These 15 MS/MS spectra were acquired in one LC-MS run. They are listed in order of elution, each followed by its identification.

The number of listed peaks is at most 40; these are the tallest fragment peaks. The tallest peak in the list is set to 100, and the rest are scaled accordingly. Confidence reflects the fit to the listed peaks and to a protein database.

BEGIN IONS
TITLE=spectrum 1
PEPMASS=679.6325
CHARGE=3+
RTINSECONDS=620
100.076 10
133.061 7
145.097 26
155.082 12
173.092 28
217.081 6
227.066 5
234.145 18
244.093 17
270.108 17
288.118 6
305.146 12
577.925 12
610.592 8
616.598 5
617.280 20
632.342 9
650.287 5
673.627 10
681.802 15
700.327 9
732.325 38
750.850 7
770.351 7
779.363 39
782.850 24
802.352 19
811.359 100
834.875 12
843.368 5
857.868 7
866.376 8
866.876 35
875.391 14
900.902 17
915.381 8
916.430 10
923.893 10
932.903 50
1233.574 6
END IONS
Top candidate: ATDQGTTESTEHM(ox)GQNVSK
Match confidence: 99%
Not ruled out: none found
Mods: oxidation on M13
Theoretical neutral mass: 2035.8753 Da
Order taken from the database: A1-T2, S9-E11, H12-M13, G14-V17, S18-K19
Annotated peaks: 234.145 y2, 632.342 y6, 916.430 y8, 617.280 y11^2+, 681.802 y12^2+, 732.325 y13^2+, 782.850 y14^2+, 811.359 y15^2+, 875.391 y16^2+, 932.903 y17^2+, 173.092 b2, 288.118 b3, 700.327 y13-CH4SO^2+, 750.850 y14-CH4SO^2+, 779.363 y15-CH4SO^2+, 802.352 y15-H2O^2+, 866.376 y16-H2O^2+, 866.876 y16-NH3^2+, 900.902 y17-CH4SO^2+, 923.893 y17-H2O^2+, 155.082 b2-H2O, 270.108 b3-H2O, 145.097 a2, 673.627 parent-H2O^3+, 217.081 TD internal, 244.093 DQ internal

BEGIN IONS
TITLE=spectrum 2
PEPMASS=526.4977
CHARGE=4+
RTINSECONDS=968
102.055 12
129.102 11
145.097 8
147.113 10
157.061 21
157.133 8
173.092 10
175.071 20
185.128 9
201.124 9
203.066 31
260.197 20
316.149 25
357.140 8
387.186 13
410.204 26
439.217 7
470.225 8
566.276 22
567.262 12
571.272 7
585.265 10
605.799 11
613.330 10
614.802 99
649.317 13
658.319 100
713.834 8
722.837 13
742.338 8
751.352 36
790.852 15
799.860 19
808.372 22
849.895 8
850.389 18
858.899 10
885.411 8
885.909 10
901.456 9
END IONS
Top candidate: SDIATNGESPTEC(cam)KSHELK
Match confidence: 99%
Not ruled out: none found
Mods: carbamidomethylation on C13
Theoretical neutral mass: 2101.9586 Da
Order taken from the database: S1-D2, T11-E12, C13-K14, S15-E17
Annotated peaks: 147.113 y1, 260.197 y2, 613.330 y5, 901.456 y7, 566.276 y9^2+, 614.802 y10^2+, 410.204 y10^3+, 658.319 y11^2+, 439.217 y11^3+, 722.837 y12^2+, 751.352 y13^2+, 808.372 y14^2+, 858.899 y15^2+, 203.066 b2, 316.149 b3, 387.186 b4, 129.102 y1-H2O, 605.799 y10-H2O^2+, 649.317 y11-H2O^2+, 713.834 y12-H2O^2+, 799.860 y14-NH3^2+, 849.895 y15-H2O^2+, 850.389 y15-NH3^2+, 885.411 y16-H2O^2+, 885.909 y16-NH3^2+, 470.225 b5-H2O, 175.071 a2, 145.097 AT-CO internal, 157.133 IA-CO internal, 173.092 AT internal, 185.128 IA internal, 102.055 Imm-E

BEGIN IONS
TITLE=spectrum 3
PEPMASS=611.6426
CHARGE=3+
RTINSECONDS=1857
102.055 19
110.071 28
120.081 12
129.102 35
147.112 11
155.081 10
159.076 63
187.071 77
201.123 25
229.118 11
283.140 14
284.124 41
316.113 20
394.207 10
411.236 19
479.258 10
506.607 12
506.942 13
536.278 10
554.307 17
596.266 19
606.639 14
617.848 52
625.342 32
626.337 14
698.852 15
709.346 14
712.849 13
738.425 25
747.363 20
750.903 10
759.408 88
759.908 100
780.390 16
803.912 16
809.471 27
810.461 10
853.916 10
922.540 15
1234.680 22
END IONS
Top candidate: DAEPGEPSGALALANGHVK
Match confidence: 99%
Not ruled out: none found
Mods: none
Theoretical neutral mass: 1831.9064 Da
Order taken from the database: D1-A2, P4-E6, P7-A10, N15-V18
Annotated peaks: 147.112 y1, 554.307 y5, 625.342 y6, 738.425 y7, 809.471 y8, 922.540 y9, 1234.680 y13, 617.848 y13^2+, 759.408 y16^2+, 506.607 y16^3+, 187.071 b2, 316.113 b3, 129.102 y1-H2O, 750.903 y16-NH3^2+, 159.076 a2, 155.081 PG internal, 284.124 EPG internal, 102.055 Imm-E, 110.071 Imm-H, 506.942 y16^3+ M+1, 626.337 y6 M+1, 759.908 y16^2+ M+1, 810.461 y8 M+1

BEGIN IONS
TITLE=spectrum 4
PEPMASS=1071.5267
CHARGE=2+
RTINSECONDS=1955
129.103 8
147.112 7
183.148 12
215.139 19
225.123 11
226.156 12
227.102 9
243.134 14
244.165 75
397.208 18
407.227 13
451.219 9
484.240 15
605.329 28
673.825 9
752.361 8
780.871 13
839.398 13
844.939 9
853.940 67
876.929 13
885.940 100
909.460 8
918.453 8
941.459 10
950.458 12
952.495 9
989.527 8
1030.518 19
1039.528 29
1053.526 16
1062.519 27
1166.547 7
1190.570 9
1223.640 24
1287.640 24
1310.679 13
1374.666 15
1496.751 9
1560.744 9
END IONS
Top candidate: ELEPLGESPHTLSM(ox)PTYPK
Match confidence: 99%
Not ruled out: none found
Mods: oxidation on M14
Theoretical neutral mass: 2141.0351 Da
Order taken from the database: E1-L2, P4-L5, G6-E7, P9-H10, P15-T16
Annotated peaks: 147.112 y1, 244.165 y2, 407.227 y3, 605.329 y5, 752.361 y6, 839.398 y7, 1053.526 y9, 1287.640 y11, 1374.666 y12, 1560.744 y14, 780.871 y14^2+, 885.940 y16^2+, 950.458 y17^2+, 243.134 b2, 1190.570 b11, 129.103 y1-H2O, 226.156 y2-H2O, 989.527 y9-CH4SO, 1223.640 y11-CH4SO, 1310.679 y12-CH4SO, 1496.751 y14-CH4SO, 853.940 y16-CH4SO^2+, 876.929 y16-H2O^2+, 918.453 y17-CH4SO^2+, 941.459 y17-H2O^2+, 225.123 b2-H2O, 451.219 b4-H2O, 215.139 a2, 1039.528 parent-CH4SO^2+, 1062.519 parent-H2O^2+, 227.102 EP internal, 397.208 EPLG internal, 484.240 PLGES internal

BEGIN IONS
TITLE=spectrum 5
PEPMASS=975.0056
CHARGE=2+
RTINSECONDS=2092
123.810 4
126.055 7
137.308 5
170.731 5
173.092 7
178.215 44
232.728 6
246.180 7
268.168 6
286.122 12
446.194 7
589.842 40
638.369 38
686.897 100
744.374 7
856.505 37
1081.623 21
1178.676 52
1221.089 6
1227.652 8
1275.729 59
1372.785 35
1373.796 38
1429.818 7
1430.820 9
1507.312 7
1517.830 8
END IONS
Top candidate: MTAESGPPPPQPEVLATVK
Match confidence: 90%
Not ruled out: none found
Mods: none
Theoretical neutral mass: 1947.9976 Da
Order taken from the database: M1-S5, P10-Q11, P12-T17, V18-K19
Annotated peaks: 246.180 y2, 856.505 y8, 1081.623 y10, 1178.676 y11, 589.842 y11^2+, 1275.729 y12, 638.369 y12^2+, 1372.785 y13, 686.897 y13^2+, 1429.818 y14, 286.122 b3-H2O, 173.092 TA internal, 1373.796 y13 M+1, 1430.820 y14 M+1

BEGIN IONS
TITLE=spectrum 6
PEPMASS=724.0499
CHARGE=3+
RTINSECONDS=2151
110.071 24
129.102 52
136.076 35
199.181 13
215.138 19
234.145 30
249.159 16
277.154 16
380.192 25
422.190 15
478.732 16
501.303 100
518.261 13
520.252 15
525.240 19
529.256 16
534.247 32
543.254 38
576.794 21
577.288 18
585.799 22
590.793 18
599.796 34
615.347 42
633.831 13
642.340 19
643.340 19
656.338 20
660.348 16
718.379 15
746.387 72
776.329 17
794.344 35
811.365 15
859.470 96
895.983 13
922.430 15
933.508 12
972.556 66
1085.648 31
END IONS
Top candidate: ELHDNGQKYLIIMNPGISK
Match confidence: 99%
Not ruled out: none found
Mods: none
Theoretical neutral mass: 2169.1252 Da
Order taken from the database: E1-L2, D4-Q7, P15-I17, S18-K19
Annotated peaks: 234.145 y2, 501.303 y5, 615.347 y6, 746.387 y7, 859.470 y8, 972.556 y9, 1085.648 y10, 895.983 y16^2+, 643.340 y17^3+, 380.192 b3, 794.344 b7, 922.430 b8, 543.254 b9^2+, 599.796 b10^2+, 656.338 b11^2+, 129.102 y1-H2O, 776.329 b7-H2O, 534.247 b9-H2O^2+, 590.793 b10-H2O^2+, 215.138 a2, 718.379 parent-NH3^3+, 249.159 YL-CO internal, 277.154 YL internal, 110.071 Imm-H, 136.076 Imm-Y

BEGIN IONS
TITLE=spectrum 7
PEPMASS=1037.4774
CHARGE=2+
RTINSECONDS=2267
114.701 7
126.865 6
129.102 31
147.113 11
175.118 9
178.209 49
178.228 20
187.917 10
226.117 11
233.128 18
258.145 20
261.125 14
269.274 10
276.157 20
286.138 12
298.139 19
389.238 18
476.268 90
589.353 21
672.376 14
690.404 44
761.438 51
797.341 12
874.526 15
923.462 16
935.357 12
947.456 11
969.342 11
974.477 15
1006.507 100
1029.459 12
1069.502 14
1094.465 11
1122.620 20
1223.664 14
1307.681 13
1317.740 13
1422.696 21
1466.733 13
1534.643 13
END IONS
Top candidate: DSLGGNC(cam)M(ox)TTM(ox)IATLSLEK
Match confidence: 99%
Not ruled out: none found
Mods: carbamidomethylation on C7, oxidation on M8 and oxidation on M11
Theoretical neutral mass: 2072.9428 Da
Order taken from the database: D1-M8, T10-M11
Annotated peaks: 147.113 y1, 276.157 y2, 389.238 y3, 476.268 y4, 589.353 y5, 690.404 y6, 761.438 y7, 874.526 y8, 1122.620 y10, 1223.664 y11, 129.102 y1-H2O, 258.145 y2-H2O, 672.376 y6-H2O, 1466.733 y13-CH4SO, 298.139 b3-H2O, 233.128 M(ox)I-CO internal, 261.125 M(ox)I internal

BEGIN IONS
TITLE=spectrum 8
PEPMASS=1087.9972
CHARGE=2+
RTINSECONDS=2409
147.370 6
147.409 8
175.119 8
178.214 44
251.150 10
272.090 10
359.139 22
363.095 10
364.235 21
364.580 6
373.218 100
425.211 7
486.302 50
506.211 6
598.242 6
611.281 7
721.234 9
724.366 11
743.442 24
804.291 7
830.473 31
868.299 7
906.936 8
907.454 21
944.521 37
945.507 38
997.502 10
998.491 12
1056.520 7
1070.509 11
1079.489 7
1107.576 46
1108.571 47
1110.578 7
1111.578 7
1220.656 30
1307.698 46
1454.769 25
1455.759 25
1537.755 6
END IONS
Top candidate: SC(cam)DPNM(ox)FSLYNSGTVLPTR
Match confidence: 99%
Not ruled out: none found
Mods: carbamidomethylation on C2 and oxidation on M6
Theoretical neutral mass: 2173.9772 Da
Order taken from the database: S1-D3, P4-M6, G13-V15, P17-T18
Annotated peaks: 175.119 y1, 373.218 y3, 486.302 y4, 743.442 y7, 830.473 y8, 944.521 y9, 1107.576 y10, 1220.656 y11, 1307.698 y12, 1454.769 y13, 906.936 y16^2+, 363.095 b3, 721.234 b6, 868.299 b7, 804.291 b7-CH4SO, 1079.489 parent-NH3^2+, 359.139 PNM(ox) internal, 506.211 PNM(ox)F internal, 1108.571 y10 M+1, 1455.759 y13 M+1

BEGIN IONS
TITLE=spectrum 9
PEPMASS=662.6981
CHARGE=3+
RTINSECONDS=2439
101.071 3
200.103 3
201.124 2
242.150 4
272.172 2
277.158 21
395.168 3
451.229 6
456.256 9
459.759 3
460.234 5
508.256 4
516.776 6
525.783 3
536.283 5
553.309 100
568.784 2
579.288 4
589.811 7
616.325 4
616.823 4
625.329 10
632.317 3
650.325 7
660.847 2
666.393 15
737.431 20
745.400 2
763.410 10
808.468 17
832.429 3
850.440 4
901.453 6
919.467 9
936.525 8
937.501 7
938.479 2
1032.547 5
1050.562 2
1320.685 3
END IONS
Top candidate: EQHLAALSSLQAALPPSPR
Match confidence: 99%
Not ruled out: none found
Mods: none
Theoretical neutral mass: 1985.0694 Da
Order taken from the database: E1-H3, S9-L10, P16-S17, P18-R19
Annotated peaks: 272.172 y2, 456.256 y4, 553.309 y5, 277.158 y5^2+, 666.393 y6, 737.431 y7, 808.468 y8, 936.525 y9, 395.168 b3, 508.256 b4, 579.288 b5, 650.325 b6, 763.410 b7, 850.440 b8, 1050.562 b10, 525.783 b10^2+, 589.811 b11^2+, 625.329 b12^2+, 1320.685 b13, 660.847 b13^2+, 536.283 y5-NH3, 459.759 y9-H2O^2+, 632.317 b6-H2O, 745.400 b7-H2O, 832.429 b8-H2O, 919.467 b9-H2O, 460.234 b9-H2O^2+, 1032.547 b10-H2O, 516.776 b10-H2O^2+, 616.325 b12-H2O^2+, 200.103 QA internal, 201.124 LS internal, 242.150 LQ internal, 101.071 Imm-Q, 616.823 b12-H2O^2+ M+1

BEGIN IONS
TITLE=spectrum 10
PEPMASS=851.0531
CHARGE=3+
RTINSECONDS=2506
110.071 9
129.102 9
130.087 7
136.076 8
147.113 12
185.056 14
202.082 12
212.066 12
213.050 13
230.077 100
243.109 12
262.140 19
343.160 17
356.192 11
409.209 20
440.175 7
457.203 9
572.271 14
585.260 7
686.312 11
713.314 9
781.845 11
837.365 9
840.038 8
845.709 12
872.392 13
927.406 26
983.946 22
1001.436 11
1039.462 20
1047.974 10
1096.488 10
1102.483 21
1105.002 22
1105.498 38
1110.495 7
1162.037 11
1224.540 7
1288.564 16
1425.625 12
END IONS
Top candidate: DNLNQLYQHHWTEWNYFDK
Match confidence: 99%
Not ruled out: none found
Mods: none
Theoretical neutral mass: 2550.1353 Da
Order taken from the database: D1-N2, Y7-Q8
Annotated peaks: 147.113 y1, 262.140 y2, 409.209 y3, 572.271 y4, 686.312 y5, 872.392 y6, 1001.436 y7, 1102.483 y8, 1288.564 y9, 1425.625 y10, 713.314 y10^2+, 781.845 y11^2+, 927.406 y13^2+, 983.946 y14^2+, 1047.974 y15^2+, 1105.002 y16^2+, 230.077 b2, 343.160 b3, 457.203 b4, 585.260 b5, 129.102 y1-H2O, 130.087 y1-NH3, 837.365 y12-NH3^2+, 1039.462 y15-NH3^2+, 1096.488 y16-NH3^2+, 212.066 b2-H2O, 213.050 b2-NH3, 440.175 b4-NH3, 202.082 a2, 243.109 NQ internal, 356.192 LNQ internal, 110.071 Imm-H, 136.076 Imm-Y, 1105.498 y16^2+ M+1

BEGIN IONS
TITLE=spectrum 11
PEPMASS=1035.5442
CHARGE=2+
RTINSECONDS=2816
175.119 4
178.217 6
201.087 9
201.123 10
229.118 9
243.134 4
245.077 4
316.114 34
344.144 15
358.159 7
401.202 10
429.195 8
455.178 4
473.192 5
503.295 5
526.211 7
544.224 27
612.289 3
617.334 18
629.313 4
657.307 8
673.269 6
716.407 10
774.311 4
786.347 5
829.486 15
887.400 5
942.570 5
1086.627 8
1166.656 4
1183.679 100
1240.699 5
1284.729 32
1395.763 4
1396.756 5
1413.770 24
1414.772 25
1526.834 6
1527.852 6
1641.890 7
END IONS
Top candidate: AEDIDIETPGSILVNTNLR
Match confidence: 99%
Not ruled out: none found
Mods: none
Theoretical neutral mass: 2069.0641 Da
Order taken from the database: A1-E2, G10-S11, T16-L18
Annotated peaks: 175.119 y1, 503.295 y4, 617.334 y5, 716.407 y6, 829.486 y7, 942.570 y8, 1086.627 y10, 1183.679 y11, 1284.729 y12, 1413.770 y13, 1526.834 y14, 1641.890 y15, 201.087 b2, 316.114 b3, 429.195 b4, 544.224 b5, 657.307 b6, 786.347 b7, 887.400 b8, 1166.656 y11-NH3, 1395.763 y13-H2O, 1396.756 y13-NH3, 526.211 b5-H2O, 401.202 a4, 629.313 a6, 201.123 SI internal, 229.118 DI internal, 243.134 IE internal, 245.077 ED internal, 344.144 DID internal, 358.159 EDI internal, 473.192 EDID internal, 1414.772 y13 M+1, 1527.852 y14 M+1

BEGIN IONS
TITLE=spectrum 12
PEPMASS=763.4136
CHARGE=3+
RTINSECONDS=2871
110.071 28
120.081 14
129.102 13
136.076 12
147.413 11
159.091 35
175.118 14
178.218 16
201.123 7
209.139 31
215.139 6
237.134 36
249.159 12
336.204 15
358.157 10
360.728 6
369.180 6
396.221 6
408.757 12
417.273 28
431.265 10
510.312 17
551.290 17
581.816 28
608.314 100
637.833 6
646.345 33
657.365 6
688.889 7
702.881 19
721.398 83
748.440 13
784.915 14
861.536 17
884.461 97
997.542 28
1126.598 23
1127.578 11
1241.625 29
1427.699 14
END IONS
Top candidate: HVVKNGLLWDELYIGFQTR
Match confidence: 99%
Not ruled out: none found
Mods: none
Theoretical neutral mass: 2287.2113 Da
Order taken from the database: H1-V2, K4-L7, F16-T18
Annotated peaks: 175.118 y1, 551.290 y4, 608.314 y5, 721.398 y6, 884.461 y7, 997.542 y8, 1126.598 y9, 1241.625 y10, 1427.699 y11, 237.134 b2, 336.204 b3, 748.440 b7, 861.536 b8, 431.265 b8^2+, 581.816 b10^2+, 646.345 b11^2+, 702.881 b12^2+, 637.833 b11-NH3^2+, 209.139 a2, 358.157 DEL internal, 110.071 Imm-H, 120.081 Imm-F, 136.076 Imm-Y, 159.091 Imm-W

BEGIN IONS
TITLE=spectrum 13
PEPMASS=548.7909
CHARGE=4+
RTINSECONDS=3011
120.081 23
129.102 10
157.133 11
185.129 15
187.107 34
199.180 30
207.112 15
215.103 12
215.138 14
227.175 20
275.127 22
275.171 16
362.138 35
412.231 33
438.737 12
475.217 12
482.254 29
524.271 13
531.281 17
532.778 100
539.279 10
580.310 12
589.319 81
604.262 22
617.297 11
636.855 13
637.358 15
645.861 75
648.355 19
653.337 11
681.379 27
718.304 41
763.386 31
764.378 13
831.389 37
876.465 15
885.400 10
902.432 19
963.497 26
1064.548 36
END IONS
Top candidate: DVM(ox)LENLALLTSLDVHHQK
Match confidence: 99%
Not ruled out: none found
Mods: oxidation on M3
Theoretical neutral mass: 2191.1307 Da
Order taken from the database: D1-V2, V15-H16, Q18-K19
Annotated peaks: 275.171 y2, 412.231 y3, 648.355 y5, 763.386 y6, 876.465 y7, 438.737 y7^2+, 963.497 y8, 482.254 y8^2+, 1064.548 y9, 532.778 y9^2+, 589.319 y10^2+, 645.861 y11^2+, 681.379 y12^2+, 215.103 b2, 362.138 b3, 475.217 b4, 604.262 b5, 718.304 b6, 831.389 b7, 902.432 b8, 129.102 y1-H2O, 531.281 y4-H2O, 524.271 y9-NH3^2+, 580.310 y10-H2O^2+, 636.855 y11-H2O^2+, 885.400 b8-NH3, 187.107 a2, 157.133 LA-CO internal, 185.129 LA internal, 199.180 LL-CO internal, 215.138 LT internal, 227.175 LL internal, 275.127 HH internal, 637.358 y11-H2O^2+ M+1, 764.378 y6 M+1

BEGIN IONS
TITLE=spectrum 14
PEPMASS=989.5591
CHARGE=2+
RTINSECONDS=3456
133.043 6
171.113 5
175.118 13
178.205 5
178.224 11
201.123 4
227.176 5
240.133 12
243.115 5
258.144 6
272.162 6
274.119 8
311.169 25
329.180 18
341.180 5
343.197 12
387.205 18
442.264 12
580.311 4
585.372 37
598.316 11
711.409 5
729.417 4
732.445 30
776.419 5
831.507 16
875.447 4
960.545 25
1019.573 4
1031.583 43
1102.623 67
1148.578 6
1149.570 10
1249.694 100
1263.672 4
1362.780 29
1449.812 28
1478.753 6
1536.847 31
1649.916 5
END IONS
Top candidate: AVSALSSLFAAEVFPTVIR
Match confidence: 99%
Not ruled out: none found
Mods: none
Theoretical neutral mass: 1977.0935 Da
Order taken from the database: A1-V2, P15-I18
Annotated peaks: 175.118 y1, 585.372 y5, 732.445 y6, 831.507 y7, 960.545 y8, 1031.583 y9, 1102.623 y10, 1249.694 y11, 1362.780 y12, 1449.812 y13, 1536.847 y14, 1649.916 y15, 171.113 b2, 258.144 b3, 329.180 b4, 442.264 b5, 729.417 b8, 240.133 b3-H2O, 311.169 b4-H2O, 598.316 b7-H2O, 711.409 b8-H2O, 201.123 LS internal, 272.162 SAL internal

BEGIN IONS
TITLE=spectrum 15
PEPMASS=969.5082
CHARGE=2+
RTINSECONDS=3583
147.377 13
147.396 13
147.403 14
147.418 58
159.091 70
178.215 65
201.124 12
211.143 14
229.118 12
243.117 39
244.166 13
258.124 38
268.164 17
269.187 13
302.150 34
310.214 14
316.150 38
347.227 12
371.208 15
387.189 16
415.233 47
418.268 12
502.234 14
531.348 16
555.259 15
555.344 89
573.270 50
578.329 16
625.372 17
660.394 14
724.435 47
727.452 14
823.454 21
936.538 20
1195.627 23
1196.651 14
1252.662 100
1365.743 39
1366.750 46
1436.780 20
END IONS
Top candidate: SDIWALGC(cam)VLYELASLK
Match confidence: 99%
Not ruled out: none found
Mods: carbamidomethylation on C8
Theoretical neutral mass: 1936.9968 Da
Order taken from the database: S1-I3, C8-V9, S15-K17
Annotated peaks: 347.227 y3, 418.268 y4, 531.348 y5, 660.394 y6, 823.454 y7, 936.538 y8, 1195.627 y10, 1252.662 y11, 1365.743 y12, 1436.780 y13, 316.150 b3, 502.234 b4, 573.270 b5, 555.259 b5-H2O, 201.124 SL internal, 229.118 DI internal, 258.124 WA internal, 371.208 IWA internal, 159.091 Imm-W, 1366.750 y12 M+1

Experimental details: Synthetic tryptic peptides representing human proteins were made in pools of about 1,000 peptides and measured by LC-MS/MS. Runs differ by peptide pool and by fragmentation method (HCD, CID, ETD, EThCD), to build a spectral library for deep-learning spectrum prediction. Sample conditions: run type: standard; material: synthetic tryptic peptide pool. The measurements used Orbitrap Fusion ETD as the mass spectrometer and HCD for fragmentation. Material: synthetic peptides.